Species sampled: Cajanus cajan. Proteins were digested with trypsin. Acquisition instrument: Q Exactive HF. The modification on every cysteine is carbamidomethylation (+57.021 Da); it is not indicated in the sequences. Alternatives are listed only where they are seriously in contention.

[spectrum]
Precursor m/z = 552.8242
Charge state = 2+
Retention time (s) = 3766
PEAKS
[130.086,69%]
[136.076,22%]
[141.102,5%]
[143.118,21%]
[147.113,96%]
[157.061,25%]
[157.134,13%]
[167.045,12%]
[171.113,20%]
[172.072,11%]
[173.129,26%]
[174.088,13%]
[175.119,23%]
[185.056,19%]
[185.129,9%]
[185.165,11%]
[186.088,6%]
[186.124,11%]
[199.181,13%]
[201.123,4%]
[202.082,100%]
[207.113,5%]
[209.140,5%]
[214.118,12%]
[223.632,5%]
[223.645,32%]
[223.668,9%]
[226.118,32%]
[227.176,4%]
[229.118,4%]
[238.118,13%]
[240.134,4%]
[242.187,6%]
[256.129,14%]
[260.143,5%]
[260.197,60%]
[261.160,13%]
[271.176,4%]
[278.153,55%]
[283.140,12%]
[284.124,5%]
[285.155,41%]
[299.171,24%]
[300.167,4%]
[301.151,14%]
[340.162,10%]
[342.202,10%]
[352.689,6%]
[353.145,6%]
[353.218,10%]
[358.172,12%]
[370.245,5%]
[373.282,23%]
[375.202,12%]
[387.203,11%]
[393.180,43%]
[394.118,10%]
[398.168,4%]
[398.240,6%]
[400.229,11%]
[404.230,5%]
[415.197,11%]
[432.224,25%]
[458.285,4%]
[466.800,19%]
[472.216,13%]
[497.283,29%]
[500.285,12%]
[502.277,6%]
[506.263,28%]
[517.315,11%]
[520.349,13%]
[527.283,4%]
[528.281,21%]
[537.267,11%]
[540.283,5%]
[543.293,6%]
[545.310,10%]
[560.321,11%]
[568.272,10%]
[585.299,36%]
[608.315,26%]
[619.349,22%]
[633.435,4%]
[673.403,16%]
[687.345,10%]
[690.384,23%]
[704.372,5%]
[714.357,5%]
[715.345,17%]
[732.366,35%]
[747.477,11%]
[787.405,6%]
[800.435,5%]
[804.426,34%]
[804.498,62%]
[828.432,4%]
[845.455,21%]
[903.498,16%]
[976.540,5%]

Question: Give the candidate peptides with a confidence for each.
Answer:
1. GDKGNLFILK - 99%

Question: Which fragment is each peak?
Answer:
* 130.086 = y1-17
* 147.113 = y1
* 242.187 = y2-18
* 260.197 = y2
* 283.140 = b3-18
* 284.124 = b3-17
* 285.155 = internal GNL
* 300.167 = internal KGN
* 301.151 = b3
* 340.162 = b4-18
* 358.172 = b4
* 373.282 = y3
* 375.202 = internal NLF
* 415.197 = internal DKGN
* 432.224 = internal GNLF
* 458.285 = y8-17(2+)
* 466.800 = y8(2+)
* 472.216 = b5
* 520.349 = y4
* 568.272 = b6-17
* 585.299 = b6
* 633.435 = y5
* 704.372 = a7
* 714.357 = b7-18
* 715.345 = b7-17
* 732.366 = b7
* 747.477 = y6
* 804.498 = y7
* 828.432 = b8-17
* 845.455 = b8

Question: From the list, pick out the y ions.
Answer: y1, y2, y3, y4, y5, y6, y7 and y8.

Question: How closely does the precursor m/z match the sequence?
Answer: The computed m/z is 552.8242; the error is therefore 0.0 ppm.